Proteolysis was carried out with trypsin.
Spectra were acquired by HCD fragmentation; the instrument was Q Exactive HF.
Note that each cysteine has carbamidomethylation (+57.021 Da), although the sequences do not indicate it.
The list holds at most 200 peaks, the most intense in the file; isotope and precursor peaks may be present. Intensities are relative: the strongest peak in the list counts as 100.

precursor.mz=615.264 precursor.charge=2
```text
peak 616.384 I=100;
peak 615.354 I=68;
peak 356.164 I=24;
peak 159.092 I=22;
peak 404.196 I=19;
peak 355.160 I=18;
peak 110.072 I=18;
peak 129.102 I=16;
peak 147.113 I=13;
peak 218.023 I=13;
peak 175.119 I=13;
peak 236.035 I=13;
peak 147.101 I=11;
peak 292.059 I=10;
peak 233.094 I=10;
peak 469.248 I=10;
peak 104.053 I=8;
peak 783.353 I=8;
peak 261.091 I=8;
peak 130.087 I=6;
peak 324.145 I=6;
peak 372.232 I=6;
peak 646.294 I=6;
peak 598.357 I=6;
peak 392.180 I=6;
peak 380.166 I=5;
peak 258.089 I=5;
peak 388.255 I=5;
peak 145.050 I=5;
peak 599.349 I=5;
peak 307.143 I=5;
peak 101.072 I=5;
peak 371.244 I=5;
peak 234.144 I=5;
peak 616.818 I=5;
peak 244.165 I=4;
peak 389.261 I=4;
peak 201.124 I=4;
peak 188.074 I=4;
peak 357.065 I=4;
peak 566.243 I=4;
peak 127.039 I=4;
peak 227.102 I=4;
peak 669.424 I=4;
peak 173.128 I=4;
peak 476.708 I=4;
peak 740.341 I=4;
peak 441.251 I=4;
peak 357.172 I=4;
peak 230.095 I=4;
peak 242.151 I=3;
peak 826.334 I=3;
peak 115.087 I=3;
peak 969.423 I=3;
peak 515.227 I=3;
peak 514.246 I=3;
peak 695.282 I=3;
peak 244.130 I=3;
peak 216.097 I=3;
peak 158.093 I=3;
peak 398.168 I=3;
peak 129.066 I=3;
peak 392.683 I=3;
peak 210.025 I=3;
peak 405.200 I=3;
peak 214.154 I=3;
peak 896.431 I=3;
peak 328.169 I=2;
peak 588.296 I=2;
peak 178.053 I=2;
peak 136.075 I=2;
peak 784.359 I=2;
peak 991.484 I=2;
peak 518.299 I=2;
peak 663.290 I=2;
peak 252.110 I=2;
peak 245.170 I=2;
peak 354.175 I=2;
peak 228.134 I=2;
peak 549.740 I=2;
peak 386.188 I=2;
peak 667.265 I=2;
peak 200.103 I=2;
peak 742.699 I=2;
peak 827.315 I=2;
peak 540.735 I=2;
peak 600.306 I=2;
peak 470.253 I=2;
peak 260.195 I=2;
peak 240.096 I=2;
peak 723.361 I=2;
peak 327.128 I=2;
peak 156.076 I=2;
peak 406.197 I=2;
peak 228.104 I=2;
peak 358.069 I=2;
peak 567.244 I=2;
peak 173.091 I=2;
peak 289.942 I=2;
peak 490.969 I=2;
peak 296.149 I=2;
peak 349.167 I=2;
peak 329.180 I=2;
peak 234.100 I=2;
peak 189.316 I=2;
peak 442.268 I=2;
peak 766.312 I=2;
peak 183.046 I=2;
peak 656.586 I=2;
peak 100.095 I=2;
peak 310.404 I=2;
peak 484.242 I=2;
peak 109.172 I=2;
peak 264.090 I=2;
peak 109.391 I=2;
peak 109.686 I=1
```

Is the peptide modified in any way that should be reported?
No, there is none to report.

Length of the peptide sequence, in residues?
9 residues long.

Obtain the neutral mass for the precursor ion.
1228.513 Da, found by subtracting 1.00728 from the m/z and multiplying the difference by 2.

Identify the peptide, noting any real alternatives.
MEWHNQPCK
Assignment confidence: very strong

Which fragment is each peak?
159.092,imm. W
404.196,y3
110.072,imm. H
129.102,y1-18
147.113,y1
233.094,a2
104.053,imm. M
783.353,y6
261.091,b2
130.087,y1-17
646.294,y5
392.180,y6^2
380.166,internal-HNQ
307.143,y2
101.072,imm. Q
566.243,internal-WHNQ
476.708,y7-17^2
826.334,b6
969.423,y7
515.227,y4-17
514.246,y4-18
392.683,y6^2 iso1
405.200,y3 iso1
784.359,y6 iso1
549.740,y8^2
386.188,y3-18
540.735,y8-18^2
567.244,internal-WHNQ iso1
234.100,a2 iso1

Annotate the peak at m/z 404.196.
m/z 404.196 represents y3, namely the last 3 residues (PCK), charge 1+.

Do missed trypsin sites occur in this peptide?
There are none.